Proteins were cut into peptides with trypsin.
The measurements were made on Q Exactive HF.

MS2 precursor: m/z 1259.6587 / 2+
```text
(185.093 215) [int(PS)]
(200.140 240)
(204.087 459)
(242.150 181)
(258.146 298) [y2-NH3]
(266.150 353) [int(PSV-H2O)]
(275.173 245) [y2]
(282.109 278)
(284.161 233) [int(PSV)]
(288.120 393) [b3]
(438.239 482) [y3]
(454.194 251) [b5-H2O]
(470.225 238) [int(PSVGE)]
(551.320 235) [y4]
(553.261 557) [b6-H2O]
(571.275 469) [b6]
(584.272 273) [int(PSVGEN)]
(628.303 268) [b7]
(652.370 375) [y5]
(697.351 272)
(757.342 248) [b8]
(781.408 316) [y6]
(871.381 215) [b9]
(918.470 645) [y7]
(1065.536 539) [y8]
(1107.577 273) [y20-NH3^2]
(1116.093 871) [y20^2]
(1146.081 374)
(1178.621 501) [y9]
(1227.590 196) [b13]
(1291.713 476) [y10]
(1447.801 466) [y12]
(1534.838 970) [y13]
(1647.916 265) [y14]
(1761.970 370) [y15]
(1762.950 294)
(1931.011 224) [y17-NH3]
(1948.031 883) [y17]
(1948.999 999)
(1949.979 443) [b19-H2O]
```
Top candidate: TADPSVGENISGVILFHETLYQK, almost certain
Chemical formula: C113H176N28O37 | Monoisotopic mass: 2517.2751 Da | Explained intensity: 81% | Bonds covered: 16 of 22 | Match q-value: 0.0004 | Precursor neutral mass: 2517.303 Da